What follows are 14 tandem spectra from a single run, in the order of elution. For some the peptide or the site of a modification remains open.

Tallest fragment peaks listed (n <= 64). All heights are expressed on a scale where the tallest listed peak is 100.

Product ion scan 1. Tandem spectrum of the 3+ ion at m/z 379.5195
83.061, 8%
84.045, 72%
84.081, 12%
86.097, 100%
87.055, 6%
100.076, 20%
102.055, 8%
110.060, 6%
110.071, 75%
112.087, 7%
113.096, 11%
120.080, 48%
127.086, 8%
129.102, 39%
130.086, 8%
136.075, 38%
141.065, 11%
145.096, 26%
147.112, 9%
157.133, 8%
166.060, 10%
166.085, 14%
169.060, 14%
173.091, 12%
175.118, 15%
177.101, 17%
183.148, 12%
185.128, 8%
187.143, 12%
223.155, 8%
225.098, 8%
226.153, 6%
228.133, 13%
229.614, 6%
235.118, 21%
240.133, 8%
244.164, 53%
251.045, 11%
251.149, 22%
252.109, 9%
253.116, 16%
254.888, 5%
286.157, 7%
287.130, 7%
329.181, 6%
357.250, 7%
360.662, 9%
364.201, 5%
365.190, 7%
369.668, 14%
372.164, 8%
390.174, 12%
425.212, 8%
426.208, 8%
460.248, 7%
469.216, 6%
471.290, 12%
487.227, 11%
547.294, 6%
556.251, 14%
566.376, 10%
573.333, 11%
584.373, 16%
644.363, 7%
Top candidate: EGVLHNPHSF
Reliability: 95%
Bond coverage: 6 of 9
Residues whose order the peaks leave open: E1-V3, H5-N6
Peak assignments:
84.05,imm. E-H2O
86.10,imm. L/I
87.06,imm. N
102.06,a1
110.07,imm. H
120.08,imm. F
166.09,y1
169.06,b2-H2O
253.12,y2
360.66,y6-H2O++
365.19,int LHN
369.67,y6++
372.16,y3-H2O
390.17,y3
426.21,y7++
469.22,y4-H2O
487.23,y4

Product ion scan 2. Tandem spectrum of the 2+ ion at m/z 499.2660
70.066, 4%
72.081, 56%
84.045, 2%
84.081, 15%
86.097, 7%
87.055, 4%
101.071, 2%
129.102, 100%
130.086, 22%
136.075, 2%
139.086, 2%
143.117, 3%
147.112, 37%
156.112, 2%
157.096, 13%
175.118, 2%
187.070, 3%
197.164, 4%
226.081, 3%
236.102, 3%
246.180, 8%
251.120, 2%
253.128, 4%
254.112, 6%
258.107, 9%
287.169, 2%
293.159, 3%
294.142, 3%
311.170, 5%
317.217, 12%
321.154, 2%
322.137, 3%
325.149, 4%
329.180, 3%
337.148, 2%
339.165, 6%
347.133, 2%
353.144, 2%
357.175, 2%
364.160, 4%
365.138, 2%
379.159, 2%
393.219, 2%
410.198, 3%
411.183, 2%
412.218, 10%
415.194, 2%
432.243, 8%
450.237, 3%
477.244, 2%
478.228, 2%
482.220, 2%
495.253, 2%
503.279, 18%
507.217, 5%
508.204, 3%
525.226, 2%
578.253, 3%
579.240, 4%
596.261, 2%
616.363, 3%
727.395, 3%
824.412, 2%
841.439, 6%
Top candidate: GVN(-17.03)QLADAVK
Reliability: 65%
Alternative assignments: GVNQ(-17.03)LADAVK (prob. 10%)
Peak assignments for the first candidate:
72.08,imm. V
84.05,imm. Q-NH3
84.08,imm. K-NH3
86.10,imm. L/I
101.07,imm. Q
129.10,a2
130.09,y1-NH3
139.09,b2-H2O
147.11,y1
157.10,b2
187.07,int AD
226.08,int N(-17.03)Q
236.10,b3-H2O
246.18,y2
254.11,b3
258.11,int ADA
317.22,y3
325.15,int VN(-17.03)Q
339.17,int N(-17.03)QL
357.18,int ADAV
364.16,b4-H2O
410.20,int N(-17.03)QLA
412.22,y8-H2O++
432.24,y4
477.24,b5-H2O
478.23,b5-NH3
495.25,b5
503.28,y5
616.36,y6
727.40,y7-NH3
824.41,y8-NH3
841.44,y8

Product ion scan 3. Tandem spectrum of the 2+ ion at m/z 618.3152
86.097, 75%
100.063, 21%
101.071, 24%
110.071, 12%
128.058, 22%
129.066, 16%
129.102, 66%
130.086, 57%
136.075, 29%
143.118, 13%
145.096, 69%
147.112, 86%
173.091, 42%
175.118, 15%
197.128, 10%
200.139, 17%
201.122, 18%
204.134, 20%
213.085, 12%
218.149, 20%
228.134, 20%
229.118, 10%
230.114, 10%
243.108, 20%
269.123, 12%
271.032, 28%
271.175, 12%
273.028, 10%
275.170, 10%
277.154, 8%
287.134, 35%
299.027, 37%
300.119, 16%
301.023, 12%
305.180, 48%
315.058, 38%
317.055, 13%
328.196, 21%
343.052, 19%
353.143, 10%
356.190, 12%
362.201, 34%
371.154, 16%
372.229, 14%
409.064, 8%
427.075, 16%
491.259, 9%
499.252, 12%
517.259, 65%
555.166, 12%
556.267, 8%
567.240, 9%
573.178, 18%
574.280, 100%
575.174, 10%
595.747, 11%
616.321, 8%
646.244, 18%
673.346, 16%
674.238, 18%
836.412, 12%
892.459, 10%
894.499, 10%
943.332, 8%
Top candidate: TAGGIYVPD(+57.02)SAK
Reliability: 70%
Peak assignments:
86.10,imm. L/I
101.07,int AG-CO
129.07,int AG
129.10,y1-H2O
130.09,y1-NH3
136.08,imm. Y
145.10,a2
147.11,y1
173.09,b2
197.13,int VP
200.14,y2-H2O
201.12,y2-NH3
218.15,y2
228.13,int GGI
230.11,b3
269.12,b4-H2O
277.15,int IY
287.13,b4
305.18,y3
556.27,y5-H2O
574.28,y5
673.35,y6
836.41,y7

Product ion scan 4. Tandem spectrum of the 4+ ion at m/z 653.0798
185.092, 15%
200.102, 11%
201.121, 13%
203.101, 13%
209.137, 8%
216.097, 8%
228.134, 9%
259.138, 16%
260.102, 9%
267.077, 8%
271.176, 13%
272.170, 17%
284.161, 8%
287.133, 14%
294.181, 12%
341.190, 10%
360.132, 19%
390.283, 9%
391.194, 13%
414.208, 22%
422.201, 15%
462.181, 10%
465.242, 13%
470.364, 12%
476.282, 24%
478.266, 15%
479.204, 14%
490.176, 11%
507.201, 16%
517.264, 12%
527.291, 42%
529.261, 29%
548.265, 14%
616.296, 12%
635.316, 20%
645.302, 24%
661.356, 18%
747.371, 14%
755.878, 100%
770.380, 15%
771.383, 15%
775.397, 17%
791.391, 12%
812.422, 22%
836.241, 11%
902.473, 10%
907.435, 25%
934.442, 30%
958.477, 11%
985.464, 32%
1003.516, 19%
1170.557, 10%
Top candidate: RGEAIQDSQIPSRPGPEAQDTSIR as its M+1 isotope
Reliability: 90%
Bond coverage: 7 of 23
Residues whose order the peaks leave open: R1-A4, Q6-D7, S8-Q9, P11-R13, P14-D20, T21-R24
Peak assignments:
271.18,y2-NH3
341.19,int PSR
414.21,b4
476.28,y4
527.29,b5
747.37,y14-NH3++
755.88,y14++
770.38,b7
771.38,b7 isotope
812.42,y15++
985.46,b9
1170.56,y11

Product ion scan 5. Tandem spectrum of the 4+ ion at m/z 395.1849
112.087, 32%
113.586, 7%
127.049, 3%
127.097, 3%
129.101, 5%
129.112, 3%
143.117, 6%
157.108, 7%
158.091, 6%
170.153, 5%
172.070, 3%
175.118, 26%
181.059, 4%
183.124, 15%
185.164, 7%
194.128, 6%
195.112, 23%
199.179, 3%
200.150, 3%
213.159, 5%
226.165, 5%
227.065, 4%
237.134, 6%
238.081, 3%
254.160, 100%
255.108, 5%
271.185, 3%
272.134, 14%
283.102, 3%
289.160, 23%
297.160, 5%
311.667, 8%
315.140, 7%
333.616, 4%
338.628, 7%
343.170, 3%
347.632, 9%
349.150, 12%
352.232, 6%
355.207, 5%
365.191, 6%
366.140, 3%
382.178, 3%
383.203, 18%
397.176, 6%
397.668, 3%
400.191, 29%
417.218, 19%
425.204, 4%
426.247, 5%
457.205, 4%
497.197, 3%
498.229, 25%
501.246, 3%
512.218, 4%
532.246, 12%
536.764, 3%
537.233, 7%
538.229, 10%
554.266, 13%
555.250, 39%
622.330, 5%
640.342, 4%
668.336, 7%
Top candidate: not identified

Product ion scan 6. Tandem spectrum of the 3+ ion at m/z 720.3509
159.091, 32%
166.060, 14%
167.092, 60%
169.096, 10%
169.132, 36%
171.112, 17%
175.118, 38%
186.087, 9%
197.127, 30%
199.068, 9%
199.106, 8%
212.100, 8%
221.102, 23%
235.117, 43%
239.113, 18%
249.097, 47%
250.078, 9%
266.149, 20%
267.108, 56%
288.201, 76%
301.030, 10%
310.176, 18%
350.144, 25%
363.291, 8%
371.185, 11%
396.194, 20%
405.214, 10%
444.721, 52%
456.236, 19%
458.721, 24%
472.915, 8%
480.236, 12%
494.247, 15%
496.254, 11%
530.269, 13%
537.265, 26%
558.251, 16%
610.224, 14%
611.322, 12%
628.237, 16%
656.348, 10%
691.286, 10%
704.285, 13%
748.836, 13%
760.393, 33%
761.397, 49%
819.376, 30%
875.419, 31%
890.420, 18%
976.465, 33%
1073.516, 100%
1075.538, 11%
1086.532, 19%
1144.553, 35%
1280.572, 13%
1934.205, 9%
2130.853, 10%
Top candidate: H(+57.02)KEGYFPVAPTDTQQDIR
Reliability: 25%
Alternative assignments: HK(+57.02)EGYFPVAPTDTQQDIR (prob. 25%); (+57.02)-HKEGYFPVAPTDTQQDIR (prob. 10%); HKE(+57.02)GYFPVAPTDTQQDIR (prob. 5%)
Peak assignments for the first candidate:
167.09,a1
175.12,y1
266.15,y4++
288.20,y2
458.72,b7++
537.27,y9++
760.39,y6
819.38,b6
875.42,y7
976.47,y8
1073.52,y9
1086.53,b9
1144.55,y10

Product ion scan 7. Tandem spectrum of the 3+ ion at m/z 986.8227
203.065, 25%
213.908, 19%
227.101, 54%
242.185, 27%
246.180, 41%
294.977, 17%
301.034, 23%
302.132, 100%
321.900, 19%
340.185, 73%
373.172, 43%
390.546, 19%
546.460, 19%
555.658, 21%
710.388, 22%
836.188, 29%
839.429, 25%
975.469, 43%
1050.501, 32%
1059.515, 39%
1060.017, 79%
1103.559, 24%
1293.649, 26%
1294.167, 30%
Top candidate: SDVAPEIKPGDTAPDFTLKDQDQKDVK as its M+1 isotope
Reliability: 30%
Peak assignments:
203.07,b2
227.10,int PE
242.19,int IK
246.18,y2
302.13,b3
340.19,int PEI
373.17,b4
975.47,y8
1050.50,y19-H2O++
1059.52,y19++
1060.02,y19++ isotope
1103.56,y9

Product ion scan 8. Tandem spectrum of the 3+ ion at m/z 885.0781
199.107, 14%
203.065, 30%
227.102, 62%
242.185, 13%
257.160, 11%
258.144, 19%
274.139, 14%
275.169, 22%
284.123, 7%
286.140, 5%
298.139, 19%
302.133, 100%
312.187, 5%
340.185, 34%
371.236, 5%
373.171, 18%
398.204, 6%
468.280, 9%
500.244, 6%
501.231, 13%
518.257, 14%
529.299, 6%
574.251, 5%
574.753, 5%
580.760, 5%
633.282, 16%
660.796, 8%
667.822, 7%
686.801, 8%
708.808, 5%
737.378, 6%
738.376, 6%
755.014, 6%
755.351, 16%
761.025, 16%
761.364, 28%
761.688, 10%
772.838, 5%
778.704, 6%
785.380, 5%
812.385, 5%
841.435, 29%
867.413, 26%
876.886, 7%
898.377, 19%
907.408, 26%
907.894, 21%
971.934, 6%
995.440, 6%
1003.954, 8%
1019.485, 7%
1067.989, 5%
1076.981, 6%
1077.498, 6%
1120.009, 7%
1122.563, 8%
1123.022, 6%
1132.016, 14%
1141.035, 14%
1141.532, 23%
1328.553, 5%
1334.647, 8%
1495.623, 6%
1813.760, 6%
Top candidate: SDVAPEIKPGDTAPDFTLKDQDQK, carrying a calcium ion in place of two protons (+37.947 Da) at an undetermined site
Reliability: 90%
Peak assignments:
199.11,int PE-CO
203.07,b2
227.10,int PE
242.19,int IK
257.16,y2-H2O
258.14,y2-NH3
274.14,a3
275.17,y2
284.12,b3-H2O
286.14,int DVA
298.14,int APE
302.13,b3
340.19,int PEI
373.17,b4
468.28,int PEIK
500.24,y4-H2O
501.23,y4-NH3
518.26,y4
574.25,b11++
574.75,b11++ isotope
633.28,y5
667.82,y11++
708.81,b14++
761.36,y6
898.38,y16-H2O++
907.41,y16++
1019.49,y18-NH3++
1122.56,y9
1132.02,y20-H2O++
1141.04,y20++
1141.53,y20++ isotope
1334.65,y11
1813.76,y16

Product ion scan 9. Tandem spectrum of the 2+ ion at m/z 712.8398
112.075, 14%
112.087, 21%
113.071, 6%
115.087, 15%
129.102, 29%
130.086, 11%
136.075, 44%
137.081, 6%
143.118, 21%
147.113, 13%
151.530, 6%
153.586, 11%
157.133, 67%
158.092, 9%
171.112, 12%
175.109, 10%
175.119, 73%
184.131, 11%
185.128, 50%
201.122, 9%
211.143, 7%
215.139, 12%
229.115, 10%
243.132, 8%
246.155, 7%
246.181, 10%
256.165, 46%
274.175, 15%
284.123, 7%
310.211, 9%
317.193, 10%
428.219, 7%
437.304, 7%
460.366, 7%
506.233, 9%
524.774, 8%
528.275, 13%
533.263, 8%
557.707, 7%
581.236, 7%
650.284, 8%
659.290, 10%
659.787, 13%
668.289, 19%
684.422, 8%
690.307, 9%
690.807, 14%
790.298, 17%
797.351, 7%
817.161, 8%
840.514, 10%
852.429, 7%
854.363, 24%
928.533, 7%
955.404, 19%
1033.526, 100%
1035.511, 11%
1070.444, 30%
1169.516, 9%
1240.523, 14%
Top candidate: AIAVDTGYQSN(-17.03)FR
Reliability: 65%
Alternative assignments: AIAVDTGYQ(-17.03)SNFR (prob. 5%)
Peak assignments for the first candidate:
112.09,imm. R-NH3
136.08,imm. Y
157.13,a2
158.09,y1-NH3
175.12,y1
185.13,b2
256.17,b3
506.23,y4
797.35,y6
854.36,y7
1070.44,y9
1169.52,y10

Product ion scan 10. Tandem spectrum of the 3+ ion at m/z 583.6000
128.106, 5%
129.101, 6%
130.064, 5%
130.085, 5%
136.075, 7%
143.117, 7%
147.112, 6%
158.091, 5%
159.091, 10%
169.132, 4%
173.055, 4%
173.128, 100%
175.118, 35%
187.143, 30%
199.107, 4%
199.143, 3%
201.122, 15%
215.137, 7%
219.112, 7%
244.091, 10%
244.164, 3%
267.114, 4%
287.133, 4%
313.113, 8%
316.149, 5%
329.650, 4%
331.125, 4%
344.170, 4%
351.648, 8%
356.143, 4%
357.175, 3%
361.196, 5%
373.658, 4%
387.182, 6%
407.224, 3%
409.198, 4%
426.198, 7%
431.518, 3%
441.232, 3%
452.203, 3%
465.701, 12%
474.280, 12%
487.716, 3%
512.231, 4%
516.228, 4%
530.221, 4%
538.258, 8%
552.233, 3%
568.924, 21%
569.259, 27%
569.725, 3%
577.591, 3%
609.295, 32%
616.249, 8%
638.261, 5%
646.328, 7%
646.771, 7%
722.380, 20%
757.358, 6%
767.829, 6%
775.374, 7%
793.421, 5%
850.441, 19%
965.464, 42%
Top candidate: TLLEHNVEEGDIWR and a calcium ion in place of two protons (+37.947 Da), position not fixed by the fragments
Reliability: 90%
Peak assignments:
158.09,y1-NH3
159.09,imm. W
175.12,y1
187.14,a2
215.14,b2
344.17,y2-NH3
361.20,y2
474.28,y3
487.72,b8++
552.23,b9++
569.73,y9-NH3++
577.59,prec-H2O+++
638.26,b11++
646.33,y5
646.77,y10++
757.36,y6-H2O
767.83,y12++
775.37,y6

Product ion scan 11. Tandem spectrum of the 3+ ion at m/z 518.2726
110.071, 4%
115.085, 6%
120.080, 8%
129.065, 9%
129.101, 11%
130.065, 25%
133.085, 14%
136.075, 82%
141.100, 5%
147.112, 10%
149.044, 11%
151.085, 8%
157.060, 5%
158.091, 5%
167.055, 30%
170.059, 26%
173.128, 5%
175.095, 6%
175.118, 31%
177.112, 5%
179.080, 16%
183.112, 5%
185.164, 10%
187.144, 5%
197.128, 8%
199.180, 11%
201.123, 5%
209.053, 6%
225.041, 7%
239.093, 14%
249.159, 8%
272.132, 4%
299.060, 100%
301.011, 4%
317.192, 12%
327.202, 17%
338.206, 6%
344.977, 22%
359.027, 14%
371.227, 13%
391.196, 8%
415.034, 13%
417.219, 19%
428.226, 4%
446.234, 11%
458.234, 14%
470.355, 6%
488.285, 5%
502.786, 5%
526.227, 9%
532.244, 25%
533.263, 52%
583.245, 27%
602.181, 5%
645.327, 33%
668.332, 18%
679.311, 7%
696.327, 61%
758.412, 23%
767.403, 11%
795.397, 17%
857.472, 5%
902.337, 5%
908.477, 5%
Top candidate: (+27.99)-RPEDGIVLIDQNR
Reliability: 75%
Peak assignments:
158.09,y1-NH3
175.12,y1
272.13,y2-NH3
417.22,y3
446.23,b8-NH3++
526.23,b4
532.24,y4
583.25,b5
645.33,y5
668.33,a6
696.33,b6
758.41,y6
767.40,a7
795.40,b7
857.47,y7
908.48,b8

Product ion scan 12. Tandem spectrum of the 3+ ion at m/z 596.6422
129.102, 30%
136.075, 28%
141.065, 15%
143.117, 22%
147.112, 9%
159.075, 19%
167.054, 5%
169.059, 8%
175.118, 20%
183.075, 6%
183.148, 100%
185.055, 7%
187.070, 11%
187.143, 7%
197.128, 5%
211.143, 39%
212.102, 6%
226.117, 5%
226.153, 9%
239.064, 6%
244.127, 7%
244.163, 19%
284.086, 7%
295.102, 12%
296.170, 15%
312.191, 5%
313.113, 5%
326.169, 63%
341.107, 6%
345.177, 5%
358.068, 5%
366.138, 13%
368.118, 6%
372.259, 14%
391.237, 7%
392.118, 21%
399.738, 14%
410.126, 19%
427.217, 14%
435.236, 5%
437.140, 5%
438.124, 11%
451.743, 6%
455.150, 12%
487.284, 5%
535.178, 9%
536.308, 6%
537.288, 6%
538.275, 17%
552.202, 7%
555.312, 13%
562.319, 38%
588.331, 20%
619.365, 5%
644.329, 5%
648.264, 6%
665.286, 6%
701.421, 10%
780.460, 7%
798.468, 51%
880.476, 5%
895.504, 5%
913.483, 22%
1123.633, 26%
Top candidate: DAD(-18.01)GNPLPIDPLTDKPK
Reliability: 60%
Alternative assignments: D(-18.01)ADGNPLPIDPLTDKPK (prob. 30%)
Peak assignments for the first candidate:
129.10,y1-H2O
147.11,y1
159.08,a2
169.06,b2-H2O
187.07,b2
226.15,y2-H2O
244.16,y2
284.09,b3
312.19,int PLT
313.11,a4
326.17,int PID
341.11,b4
345.18,int TDK
366.14,int D(-18.01)GNP
372.26,y3
399.74,y7++
427.22,int DPLT
437.14,b5-H2O
438.12,b5-NH3
455.15,b5
487.28,y4
535.18,b6-NH3
536.31,int PLPID
552.20,b6
555.31,int PLTDK
562.32,y10++
588.33,y5
648.26,b7-NH3
665.29,b7
701.42,y6
780.46,y7-H2O
798.47,y7
1123.63,y10

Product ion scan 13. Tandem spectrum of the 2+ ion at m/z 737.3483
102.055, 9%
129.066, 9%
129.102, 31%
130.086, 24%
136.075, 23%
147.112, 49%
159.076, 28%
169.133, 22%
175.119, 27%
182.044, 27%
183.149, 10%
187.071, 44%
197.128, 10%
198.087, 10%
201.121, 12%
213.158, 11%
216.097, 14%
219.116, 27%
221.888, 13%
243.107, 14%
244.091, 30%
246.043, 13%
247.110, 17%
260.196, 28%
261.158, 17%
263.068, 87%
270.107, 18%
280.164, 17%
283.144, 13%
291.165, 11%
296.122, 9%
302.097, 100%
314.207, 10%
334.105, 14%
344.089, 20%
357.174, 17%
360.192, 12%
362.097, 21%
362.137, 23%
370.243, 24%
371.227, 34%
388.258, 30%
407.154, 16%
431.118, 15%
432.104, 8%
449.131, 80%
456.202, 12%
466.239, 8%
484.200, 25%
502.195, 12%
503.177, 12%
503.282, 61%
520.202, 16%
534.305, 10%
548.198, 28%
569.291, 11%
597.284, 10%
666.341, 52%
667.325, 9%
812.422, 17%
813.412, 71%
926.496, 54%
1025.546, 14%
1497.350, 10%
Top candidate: DADM(+15.99)VIFYN(+0.98)QIK
Reliability: 99%
Bond coverage: 10 of 11
Residues whose order the peaks leave open: D1-A2
Peak assignments:
129.10,y1-H2O
130.09,y1-NH3
136.08,imm. Y
147.11,y1
159.08,a2
187.07,b2
213.16,int VI
216.10,int N(+0.98)Q-CO
219.12,int M(+15.99)V-CO
244.09,int N(+0.98)Q
247.11,int M(+15.99)V
260.20,y2
261.16,int IF
263.07,int DM(+15.99)
302.10,b3
334.11,int ADM(+15.99)
357.17,int N(+0.98)QI
360.19,int M(+15.99)VI
362.14,int DM(+15.99)V
370.24,y3-H2O
371.23,y3-NH3
388.26,y3
407.15,int YN(+0.98)Q
431.12,b4-H2O
449.13,b4
484.20,b5-CH4SO
503.28,y4
520.20,a5
548.20,b5
597.28,b6-CH4SO
666.34,y5
813.41,y6
926.50,y7

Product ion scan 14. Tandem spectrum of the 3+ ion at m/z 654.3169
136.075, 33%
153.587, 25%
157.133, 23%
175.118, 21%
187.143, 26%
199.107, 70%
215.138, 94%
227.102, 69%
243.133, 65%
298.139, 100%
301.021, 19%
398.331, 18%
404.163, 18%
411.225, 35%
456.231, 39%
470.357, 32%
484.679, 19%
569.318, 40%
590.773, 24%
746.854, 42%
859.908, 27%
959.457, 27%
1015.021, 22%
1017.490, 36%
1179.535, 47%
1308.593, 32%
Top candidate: IEPEAIEYGENFISH(+57.02)R
Reliability: 75%
Peak assignments:
136.08,imm. Y
175.12,y1
199.11,int EP-CO
215.14,a2
227.10,int EP
243.13,b2
298.14,int PEA
411.23,int PEAI
456.23,y3
569.32,y4
746.85,y12++
859.91,y14++
959.46,y7
1179.54,y9
1308.59,y10

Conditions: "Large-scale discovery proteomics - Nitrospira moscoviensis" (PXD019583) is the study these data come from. Sample organism: Nitrospira moscoviensis. Experimental condition: run type: fraction series; strain: M-1; genome: NZ_CP011801.1; material: cells; medium: NOB mineral salts medium with nitrite; setting: membrane bioreactor, steady state; extract: soluble protein fraction, high pH reversed-phase fractionated; fraction: high pH fraction 3. The protein sample was treated with trypsin for digestion. Recorded on Q Exactive.